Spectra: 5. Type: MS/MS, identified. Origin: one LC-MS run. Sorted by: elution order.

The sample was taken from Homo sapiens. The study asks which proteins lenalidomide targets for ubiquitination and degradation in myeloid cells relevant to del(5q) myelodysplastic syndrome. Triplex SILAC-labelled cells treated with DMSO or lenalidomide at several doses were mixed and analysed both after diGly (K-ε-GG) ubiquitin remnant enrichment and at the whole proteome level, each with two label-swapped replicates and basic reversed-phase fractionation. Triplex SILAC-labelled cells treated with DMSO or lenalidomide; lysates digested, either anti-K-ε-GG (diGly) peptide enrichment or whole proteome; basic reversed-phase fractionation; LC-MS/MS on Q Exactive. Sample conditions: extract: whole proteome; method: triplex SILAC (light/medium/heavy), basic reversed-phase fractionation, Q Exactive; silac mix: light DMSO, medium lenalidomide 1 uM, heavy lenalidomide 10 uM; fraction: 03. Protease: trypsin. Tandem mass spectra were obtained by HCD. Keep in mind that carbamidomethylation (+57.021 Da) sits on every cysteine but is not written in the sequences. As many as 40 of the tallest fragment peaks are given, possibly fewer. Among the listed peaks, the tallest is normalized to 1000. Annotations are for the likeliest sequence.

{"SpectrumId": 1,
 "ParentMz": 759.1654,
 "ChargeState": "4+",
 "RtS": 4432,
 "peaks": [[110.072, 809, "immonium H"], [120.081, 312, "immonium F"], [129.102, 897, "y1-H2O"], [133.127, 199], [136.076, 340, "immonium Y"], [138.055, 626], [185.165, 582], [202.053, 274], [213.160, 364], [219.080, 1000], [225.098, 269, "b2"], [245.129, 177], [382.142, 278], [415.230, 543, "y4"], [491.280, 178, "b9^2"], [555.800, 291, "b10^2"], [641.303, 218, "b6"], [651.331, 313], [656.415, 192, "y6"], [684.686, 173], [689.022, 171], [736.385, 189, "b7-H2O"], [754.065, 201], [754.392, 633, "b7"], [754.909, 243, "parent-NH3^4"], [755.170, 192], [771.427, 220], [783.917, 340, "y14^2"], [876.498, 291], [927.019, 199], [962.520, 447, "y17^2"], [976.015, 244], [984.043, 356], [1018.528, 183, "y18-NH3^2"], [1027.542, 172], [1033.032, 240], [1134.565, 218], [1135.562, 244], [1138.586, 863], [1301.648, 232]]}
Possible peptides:
* HSATPFLKVEPFLPGHYEVLDLKPNGK [fairly confident, 90%]
Modifications: none
Precursor error: +6.6 ppm
Backbone bonds with an ion: 8 of 26
Source protein: Asparagine synthetase [glutamine-hydrolyzing] (ASNS, P08243)

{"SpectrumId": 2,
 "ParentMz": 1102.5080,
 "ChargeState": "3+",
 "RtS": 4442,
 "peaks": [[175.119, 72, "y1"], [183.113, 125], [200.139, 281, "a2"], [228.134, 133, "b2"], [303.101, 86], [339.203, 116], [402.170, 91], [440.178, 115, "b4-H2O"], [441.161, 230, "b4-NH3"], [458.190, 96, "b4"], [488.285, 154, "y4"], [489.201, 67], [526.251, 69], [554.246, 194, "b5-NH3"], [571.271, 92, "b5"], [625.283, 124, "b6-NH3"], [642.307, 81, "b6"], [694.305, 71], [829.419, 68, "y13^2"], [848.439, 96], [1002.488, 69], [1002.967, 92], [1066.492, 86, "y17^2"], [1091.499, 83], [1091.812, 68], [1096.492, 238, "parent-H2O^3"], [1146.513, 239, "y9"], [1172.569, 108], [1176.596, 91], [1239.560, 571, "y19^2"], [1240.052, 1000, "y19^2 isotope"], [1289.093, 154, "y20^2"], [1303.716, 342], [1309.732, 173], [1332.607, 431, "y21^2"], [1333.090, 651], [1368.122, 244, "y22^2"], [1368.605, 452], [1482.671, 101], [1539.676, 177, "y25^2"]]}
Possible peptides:
* QVDDLASVWCQCGELELRHENYDEALR [fairly confident, 90%]
Modifications: only the fixed ones
Precursor error: +4.4 ppm
Backbone bonds with an ion: 11 of 26
Source protein: Pre-mRNA-splicing factor SYF1 (XAB2, Q9HCS7)

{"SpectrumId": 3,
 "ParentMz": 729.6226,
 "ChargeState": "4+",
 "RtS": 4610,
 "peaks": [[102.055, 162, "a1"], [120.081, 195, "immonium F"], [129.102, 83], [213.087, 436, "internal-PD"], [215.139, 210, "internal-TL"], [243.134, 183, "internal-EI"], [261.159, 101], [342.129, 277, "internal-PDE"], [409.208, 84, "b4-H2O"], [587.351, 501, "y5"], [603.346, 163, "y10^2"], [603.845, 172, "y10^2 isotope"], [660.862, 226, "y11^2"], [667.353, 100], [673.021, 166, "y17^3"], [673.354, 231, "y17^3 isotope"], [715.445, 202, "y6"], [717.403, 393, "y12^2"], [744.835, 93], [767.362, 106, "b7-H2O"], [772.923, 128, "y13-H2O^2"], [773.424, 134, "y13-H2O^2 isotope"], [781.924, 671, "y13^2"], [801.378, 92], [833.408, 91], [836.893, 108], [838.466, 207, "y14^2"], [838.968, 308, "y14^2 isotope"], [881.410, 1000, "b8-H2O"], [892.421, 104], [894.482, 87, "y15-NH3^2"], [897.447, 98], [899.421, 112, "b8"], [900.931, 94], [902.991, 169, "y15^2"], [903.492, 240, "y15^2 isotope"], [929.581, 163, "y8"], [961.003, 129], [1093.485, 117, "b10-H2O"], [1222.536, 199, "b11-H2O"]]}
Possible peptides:
* EPSLRDSNPDEIEIDFETLKPTTLR [fairly confident, 90%]
Modifications: none
Precursor error: +1.8 ppm
Backbone bonds with an ion: 10 of 24
Source protein: Bromodomain-containing protein 3 (BRD3, Q15059)

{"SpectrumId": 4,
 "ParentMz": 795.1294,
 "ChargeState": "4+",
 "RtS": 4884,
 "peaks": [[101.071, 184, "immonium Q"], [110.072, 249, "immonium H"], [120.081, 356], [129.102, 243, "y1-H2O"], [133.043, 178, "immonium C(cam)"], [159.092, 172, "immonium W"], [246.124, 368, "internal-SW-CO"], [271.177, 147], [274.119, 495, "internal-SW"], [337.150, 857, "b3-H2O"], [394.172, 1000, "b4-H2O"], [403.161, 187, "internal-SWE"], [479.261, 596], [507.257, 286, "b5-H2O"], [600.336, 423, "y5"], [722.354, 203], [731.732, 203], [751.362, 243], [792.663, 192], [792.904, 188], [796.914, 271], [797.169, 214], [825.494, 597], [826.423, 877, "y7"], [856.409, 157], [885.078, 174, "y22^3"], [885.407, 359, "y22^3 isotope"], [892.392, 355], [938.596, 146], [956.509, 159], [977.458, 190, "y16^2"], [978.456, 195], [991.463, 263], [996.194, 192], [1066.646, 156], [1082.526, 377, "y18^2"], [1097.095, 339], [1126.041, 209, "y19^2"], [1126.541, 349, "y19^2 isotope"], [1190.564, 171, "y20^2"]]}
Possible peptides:
* EPQGISWESPLDEVDKMCHLPEPELNK [fairly confident, 90%]
Modifications: only the fixed ones
Precursor error: +2.8 ppm
Backbone bonds with an ion: 7 of 26
Source protein: Protein kinase C theta type (PRKCQ, Q04759)

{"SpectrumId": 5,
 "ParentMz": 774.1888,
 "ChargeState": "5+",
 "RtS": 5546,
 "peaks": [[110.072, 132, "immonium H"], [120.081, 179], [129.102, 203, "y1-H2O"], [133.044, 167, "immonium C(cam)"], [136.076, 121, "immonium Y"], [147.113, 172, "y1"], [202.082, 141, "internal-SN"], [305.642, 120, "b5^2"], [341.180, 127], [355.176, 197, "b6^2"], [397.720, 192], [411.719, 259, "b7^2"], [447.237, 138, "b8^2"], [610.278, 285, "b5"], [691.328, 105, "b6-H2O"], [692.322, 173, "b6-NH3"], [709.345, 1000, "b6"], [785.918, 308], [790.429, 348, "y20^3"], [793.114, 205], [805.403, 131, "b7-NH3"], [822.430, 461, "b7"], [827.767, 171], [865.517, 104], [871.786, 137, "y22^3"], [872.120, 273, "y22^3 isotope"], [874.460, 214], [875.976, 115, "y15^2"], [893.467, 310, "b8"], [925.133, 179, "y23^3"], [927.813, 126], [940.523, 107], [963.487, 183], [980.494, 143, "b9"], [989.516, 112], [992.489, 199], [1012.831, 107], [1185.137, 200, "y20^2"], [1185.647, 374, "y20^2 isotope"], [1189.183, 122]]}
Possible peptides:
* QAHLCVLASNCDEPMYVKLVEALCAEHQINLIK [fairly confident, 90%]
Modifications: only the fixed ones
Precursor error: +2.3 ppm
Backbone bonds with an ion: 10 of 32
Source protein: Small ribosomal subunit protein eS12 (RPS12, P25398)